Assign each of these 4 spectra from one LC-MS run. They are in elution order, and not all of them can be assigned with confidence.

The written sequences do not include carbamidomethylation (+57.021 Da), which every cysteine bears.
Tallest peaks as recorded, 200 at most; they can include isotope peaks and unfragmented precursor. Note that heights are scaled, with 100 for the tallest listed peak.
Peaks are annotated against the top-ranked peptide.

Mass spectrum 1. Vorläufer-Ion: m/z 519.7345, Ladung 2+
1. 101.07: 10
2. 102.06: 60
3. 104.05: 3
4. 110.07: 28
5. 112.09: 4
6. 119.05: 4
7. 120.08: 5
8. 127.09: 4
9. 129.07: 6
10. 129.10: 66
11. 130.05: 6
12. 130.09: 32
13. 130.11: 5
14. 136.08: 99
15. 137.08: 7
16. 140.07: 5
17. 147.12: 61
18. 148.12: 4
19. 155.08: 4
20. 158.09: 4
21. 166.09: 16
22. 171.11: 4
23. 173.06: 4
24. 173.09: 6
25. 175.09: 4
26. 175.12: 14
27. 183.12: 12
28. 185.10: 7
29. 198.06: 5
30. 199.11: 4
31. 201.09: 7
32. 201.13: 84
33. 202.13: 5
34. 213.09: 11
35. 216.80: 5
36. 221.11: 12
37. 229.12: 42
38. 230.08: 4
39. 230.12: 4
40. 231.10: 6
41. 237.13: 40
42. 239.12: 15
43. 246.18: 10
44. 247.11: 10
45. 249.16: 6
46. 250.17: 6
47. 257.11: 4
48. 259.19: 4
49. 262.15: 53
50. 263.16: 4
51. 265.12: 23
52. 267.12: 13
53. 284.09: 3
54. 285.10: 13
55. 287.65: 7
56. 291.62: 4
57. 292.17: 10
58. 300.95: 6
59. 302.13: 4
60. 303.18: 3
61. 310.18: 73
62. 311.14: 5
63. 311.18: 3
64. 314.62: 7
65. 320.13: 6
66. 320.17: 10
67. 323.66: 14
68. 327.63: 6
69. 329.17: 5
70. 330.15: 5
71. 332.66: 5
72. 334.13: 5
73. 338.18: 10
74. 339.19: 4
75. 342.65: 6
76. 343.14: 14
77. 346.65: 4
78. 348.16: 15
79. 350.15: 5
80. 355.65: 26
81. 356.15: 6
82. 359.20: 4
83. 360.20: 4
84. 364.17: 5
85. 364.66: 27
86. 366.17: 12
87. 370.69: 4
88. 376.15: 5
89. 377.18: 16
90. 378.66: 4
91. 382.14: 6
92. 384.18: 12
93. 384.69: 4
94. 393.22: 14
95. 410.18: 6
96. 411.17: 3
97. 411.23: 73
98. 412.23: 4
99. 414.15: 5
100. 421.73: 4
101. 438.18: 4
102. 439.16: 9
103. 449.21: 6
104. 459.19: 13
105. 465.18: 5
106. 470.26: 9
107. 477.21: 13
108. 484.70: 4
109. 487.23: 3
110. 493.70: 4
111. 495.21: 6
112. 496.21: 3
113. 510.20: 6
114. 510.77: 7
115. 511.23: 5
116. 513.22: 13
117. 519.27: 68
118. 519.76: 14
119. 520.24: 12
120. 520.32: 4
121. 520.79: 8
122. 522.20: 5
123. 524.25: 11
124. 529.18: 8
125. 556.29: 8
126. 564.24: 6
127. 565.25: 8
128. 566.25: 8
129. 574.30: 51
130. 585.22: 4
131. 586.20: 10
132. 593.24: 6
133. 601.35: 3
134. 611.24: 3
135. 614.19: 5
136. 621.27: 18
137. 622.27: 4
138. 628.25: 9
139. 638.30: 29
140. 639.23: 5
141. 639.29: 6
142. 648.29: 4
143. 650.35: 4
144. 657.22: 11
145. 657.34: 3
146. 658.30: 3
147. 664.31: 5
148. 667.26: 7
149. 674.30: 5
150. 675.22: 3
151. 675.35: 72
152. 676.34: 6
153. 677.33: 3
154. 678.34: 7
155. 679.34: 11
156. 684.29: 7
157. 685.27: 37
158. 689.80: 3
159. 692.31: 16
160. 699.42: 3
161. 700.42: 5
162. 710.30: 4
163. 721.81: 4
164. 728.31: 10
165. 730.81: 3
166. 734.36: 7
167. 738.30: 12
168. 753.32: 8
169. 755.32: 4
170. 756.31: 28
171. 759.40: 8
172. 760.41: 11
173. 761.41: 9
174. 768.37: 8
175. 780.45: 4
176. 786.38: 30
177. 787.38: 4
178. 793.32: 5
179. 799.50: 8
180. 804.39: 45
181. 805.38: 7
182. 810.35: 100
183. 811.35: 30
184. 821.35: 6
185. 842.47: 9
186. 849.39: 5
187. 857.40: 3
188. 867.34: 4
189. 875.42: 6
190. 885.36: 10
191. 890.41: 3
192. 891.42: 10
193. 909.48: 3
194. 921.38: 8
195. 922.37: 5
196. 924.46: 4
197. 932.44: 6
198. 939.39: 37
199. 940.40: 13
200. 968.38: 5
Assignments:
y_1	175.12
y_2	262.15
y_3	377.18
y_4	524.25
y_5	638.30
y_6	753.32
y_7	810.35
y_8	939.39
b_2	229.12
y_1-17	158.09
y_5-17	621.27
y_5-17(2+)	311.14
y_7-17	793.32
y_8-18	921.38
a_2	201.13
parent-17(2+)	511.23
E immonium	102.06
R-17 immonium	112.09
F immonium	120.08
a_2 M+1	202.13
b_2 M+1	230.12
y_7 M+1	811.35
y_8-18 M+1	922.37
y_8 M+1	940.40
Call: VEGN(+0.98)NFDSR
Certainty: confident
PTMs: deamidation on N4
Chemical formula: C42H63N13O18
Monoisotopic mass: 1037.4414 Da
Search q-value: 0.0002
Order taken from the database: none

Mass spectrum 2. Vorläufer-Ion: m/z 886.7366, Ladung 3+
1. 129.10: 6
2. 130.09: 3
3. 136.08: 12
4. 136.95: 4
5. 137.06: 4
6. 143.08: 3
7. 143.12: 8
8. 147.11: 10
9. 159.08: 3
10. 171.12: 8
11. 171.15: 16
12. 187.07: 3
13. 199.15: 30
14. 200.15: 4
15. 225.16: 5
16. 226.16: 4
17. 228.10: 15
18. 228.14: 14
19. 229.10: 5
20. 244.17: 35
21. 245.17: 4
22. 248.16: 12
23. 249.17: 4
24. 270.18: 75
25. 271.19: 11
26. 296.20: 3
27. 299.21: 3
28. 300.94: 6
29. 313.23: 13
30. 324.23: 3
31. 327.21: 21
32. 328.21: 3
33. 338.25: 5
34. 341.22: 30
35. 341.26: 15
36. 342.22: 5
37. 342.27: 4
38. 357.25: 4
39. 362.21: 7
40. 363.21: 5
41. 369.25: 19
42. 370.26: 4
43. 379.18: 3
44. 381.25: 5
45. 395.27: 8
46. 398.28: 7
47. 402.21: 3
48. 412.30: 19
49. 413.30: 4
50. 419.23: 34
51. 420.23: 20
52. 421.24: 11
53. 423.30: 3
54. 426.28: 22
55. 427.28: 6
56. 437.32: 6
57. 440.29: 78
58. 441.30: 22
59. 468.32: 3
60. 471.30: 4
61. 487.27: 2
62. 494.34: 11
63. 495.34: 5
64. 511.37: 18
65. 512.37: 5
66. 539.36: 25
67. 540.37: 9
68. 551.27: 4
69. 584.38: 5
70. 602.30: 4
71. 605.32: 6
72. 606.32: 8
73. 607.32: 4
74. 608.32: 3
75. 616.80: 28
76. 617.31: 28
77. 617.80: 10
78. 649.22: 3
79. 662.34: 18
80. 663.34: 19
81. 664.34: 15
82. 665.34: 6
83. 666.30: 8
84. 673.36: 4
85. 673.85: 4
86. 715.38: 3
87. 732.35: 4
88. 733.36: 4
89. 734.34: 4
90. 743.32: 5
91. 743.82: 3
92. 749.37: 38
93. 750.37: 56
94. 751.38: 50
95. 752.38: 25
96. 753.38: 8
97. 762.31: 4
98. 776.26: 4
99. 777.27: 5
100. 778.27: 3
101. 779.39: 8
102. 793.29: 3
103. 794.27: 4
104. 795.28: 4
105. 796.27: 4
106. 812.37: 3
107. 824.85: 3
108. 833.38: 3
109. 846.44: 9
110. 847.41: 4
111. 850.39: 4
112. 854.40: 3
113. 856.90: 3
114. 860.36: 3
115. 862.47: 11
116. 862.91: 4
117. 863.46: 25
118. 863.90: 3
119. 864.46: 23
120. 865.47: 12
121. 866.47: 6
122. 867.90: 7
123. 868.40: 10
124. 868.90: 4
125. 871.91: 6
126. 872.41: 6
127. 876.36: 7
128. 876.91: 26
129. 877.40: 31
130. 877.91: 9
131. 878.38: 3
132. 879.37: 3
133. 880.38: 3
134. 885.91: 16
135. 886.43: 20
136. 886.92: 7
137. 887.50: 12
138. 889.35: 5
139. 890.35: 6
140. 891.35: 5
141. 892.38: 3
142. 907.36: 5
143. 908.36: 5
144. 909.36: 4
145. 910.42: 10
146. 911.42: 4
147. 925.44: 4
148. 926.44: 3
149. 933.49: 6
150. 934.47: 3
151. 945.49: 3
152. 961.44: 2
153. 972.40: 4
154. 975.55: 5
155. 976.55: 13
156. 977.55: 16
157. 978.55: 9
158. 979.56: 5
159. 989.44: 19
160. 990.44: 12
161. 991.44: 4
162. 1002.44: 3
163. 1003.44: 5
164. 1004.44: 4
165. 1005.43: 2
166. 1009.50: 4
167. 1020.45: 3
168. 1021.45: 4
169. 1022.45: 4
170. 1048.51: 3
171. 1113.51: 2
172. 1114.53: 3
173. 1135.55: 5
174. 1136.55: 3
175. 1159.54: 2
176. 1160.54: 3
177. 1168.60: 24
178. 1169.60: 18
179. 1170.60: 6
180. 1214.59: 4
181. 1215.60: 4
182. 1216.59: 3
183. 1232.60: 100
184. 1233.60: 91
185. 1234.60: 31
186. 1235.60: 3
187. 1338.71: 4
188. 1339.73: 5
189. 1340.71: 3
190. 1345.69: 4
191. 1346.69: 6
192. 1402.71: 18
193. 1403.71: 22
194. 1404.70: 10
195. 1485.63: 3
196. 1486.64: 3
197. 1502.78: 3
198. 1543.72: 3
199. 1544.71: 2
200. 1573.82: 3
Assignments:
y_3	379.18
y_5	551.27
y_6	666.30
y_7	779.39
y_8	910.42
y_9	1009.50
b_2	187.07
b_10	1113.51
b_13	1485.63
b_13(2+)	743.32
b_14(2+)	824.85
y_5-64	487.27
y_6-64	602.30
b_8-18	833.38
a_2	159.08
Y immonium	136.08
b_13(2+) M+1	743.82
y_8 M+1	911.42
b_13 M+1	1486.64
Call: DAIDTPHTFDDQEYVMIDTAGM(+15.99)R via the M+1 peak
Certainty: possible

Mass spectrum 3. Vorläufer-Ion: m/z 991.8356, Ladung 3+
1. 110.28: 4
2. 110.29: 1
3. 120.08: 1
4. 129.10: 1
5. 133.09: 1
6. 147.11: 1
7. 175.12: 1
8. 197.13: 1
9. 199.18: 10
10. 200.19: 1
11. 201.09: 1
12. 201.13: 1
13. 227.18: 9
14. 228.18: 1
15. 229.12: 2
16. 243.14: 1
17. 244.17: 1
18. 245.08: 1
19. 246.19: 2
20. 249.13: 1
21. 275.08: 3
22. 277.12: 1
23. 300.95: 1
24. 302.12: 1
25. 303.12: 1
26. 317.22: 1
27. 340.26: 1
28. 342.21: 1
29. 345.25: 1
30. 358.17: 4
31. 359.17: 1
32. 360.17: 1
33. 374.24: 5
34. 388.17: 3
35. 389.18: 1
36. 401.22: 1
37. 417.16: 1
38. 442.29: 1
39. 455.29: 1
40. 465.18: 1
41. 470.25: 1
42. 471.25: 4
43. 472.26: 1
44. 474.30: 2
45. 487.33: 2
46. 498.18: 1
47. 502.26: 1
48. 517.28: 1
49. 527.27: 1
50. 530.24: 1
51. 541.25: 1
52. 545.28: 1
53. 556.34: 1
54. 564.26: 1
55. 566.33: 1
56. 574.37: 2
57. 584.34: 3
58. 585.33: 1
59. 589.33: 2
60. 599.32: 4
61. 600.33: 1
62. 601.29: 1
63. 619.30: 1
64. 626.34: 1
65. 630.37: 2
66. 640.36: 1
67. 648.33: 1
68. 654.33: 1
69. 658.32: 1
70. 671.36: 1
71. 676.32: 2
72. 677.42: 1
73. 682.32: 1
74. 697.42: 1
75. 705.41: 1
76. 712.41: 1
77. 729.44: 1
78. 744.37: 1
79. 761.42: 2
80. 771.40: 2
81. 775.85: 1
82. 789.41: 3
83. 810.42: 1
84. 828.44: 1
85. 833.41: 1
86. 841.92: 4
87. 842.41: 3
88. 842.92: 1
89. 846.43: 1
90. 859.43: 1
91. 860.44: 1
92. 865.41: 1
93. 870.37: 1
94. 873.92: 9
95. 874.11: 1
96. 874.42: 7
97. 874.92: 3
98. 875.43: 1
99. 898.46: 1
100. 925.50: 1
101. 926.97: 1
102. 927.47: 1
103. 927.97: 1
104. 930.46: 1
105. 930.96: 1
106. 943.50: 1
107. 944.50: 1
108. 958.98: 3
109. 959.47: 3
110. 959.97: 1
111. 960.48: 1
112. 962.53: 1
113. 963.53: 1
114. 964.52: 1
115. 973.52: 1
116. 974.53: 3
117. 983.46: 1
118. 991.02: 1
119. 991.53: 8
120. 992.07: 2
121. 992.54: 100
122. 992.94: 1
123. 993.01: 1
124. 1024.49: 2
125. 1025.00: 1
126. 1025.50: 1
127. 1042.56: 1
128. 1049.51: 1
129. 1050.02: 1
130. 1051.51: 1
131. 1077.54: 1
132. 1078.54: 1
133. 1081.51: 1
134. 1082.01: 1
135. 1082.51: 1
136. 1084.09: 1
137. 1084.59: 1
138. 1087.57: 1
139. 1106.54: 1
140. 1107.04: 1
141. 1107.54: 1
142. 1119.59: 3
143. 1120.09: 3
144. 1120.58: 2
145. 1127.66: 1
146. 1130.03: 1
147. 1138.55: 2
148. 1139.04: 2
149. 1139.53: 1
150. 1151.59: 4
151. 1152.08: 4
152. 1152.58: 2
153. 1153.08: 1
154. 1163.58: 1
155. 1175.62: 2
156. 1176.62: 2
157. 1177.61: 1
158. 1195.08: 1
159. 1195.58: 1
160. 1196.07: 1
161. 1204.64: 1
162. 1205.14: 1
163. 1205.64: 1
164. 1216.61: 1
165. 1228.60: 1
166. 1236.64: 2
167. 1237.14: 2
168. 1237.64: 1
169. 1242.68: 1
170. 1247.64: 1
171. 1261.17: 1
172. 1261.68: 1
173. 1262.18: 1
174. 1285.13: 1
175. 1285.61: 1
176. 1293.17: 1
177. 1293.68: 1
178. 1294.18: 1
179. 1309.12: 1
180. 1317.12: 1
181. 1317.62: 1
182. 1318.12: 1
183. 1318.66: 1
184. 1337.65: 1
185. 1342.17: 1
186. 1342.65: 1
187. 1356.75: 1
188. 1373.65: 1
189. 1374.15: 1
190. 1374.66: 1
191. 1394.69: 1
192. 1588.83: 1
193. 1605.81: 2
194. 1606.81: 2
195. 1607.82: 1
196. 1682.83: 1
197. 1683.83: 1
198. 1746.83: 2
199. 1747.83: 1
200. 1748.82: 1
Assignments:
y_1	175.12
y_17(2+)	1051.51
b_4	455.29
b_5	556.34
b_6	671.36
b_11	1247.64
b_12	1394.69
b_22(2+)	1285.61
F immonium	120.08
Call: KINVTDQAMVFFEAEFDTERTPNIR via the M+2 peak
Certainty: unlikely
Alternatives: KINVTDQAMVFFEAEFDTERTPN(+0.98)IR via the M+1 peak (unlikely)

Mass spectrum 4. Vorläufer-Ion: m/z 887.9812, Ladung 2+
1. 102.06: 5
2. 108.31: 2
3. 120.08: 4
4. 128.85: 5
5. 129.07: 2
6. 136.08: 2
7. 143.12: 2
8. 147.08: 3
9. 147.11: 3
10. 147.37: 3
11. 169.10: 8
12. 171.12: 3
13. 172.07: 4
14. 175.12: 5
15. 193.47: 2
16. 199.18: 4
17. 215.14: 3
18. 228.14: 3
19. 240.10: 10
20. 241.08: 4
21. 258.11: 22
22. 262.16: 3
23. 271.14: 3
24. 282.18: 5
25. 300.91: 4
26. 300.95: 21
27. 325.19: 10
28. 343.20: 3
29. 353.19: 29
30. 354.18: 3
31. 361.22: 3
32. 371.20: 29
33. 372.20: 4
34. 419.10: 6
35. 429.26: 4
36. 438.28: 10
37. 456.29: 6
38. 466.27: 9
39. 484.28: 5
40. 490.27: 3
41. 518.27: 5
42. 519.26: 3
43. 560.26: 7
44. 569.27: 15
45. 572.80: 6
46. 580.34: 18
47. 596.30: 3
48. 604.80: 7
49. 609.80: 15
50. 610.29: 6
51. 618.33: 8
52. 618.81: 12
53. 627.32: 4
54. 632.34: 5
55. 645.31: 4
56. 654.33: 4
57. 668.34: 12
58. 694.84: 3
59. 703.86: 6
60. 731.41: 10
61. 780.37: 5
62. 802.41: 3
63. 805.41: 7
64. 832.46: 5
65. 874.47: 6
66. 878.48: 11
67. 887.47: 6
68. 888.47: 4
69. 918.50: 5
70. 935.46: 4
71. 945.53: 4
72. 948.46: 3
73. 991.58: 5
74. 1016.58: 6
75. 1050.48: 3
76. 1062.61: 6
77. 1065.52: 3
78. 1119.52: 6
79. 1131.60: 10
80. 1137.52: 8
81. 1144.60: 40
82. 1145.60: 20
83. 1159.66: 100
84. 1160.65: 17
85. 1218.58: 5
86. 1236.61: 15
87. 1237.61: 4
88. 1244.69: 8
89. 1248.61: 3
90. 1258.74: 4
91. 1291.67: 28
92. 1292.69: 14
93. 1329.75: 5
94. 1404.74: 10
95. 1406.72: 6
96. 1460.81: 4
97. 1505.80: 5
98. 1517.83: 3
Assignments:
y_1	147.11
y_3	343.20
y_4	456.29
y_7	805.41
y_8	918.50
y_10	1144.60
y_10(2+)	572.80
y_11	1291.67
y_12	1404.74
y_13	1517.83
b_2	258.11
b_3	371.20
b_4	484.28
y_3-18	325.19
y_4-18	438.28
b_2-18	240.10
b_2-17	241.08
b_3-18	353.19
b_4-18	466.27
a_1	102.06
F immonium	120.08
b_3 M+1	372.20
y_10 M+1	1145.60
y_11 M+1	1292.69
Call: EQLIFPEISFDLVD(-18.01)K
Certainty: probable
PTMs: dehydration on D14
Chemical formula: C84H127N17O25
Monoisotopic mass: 1773.9189 Da
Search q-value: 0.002
Order taken from the database: E1-Q2, P6-E7, S9-D11, V13-D14

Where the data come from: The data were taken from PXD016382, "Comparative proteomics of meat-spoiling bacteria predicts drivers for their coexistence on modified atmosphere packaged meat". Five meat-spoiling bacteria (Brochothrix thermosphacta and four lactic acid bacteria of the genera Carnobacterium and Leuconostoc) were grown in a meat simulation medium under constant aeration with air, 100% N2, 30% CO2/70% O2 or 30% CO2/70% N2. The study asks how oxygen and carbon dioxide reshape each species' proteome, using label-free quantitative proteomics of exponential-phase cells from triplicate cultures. Experimental condition: material: bacterial cells; medium: meat simulation medium; time: exponential growth phase. Proteins were cut into peptides with trypsin. Acquisition: HCD on Q Exactive HF-X.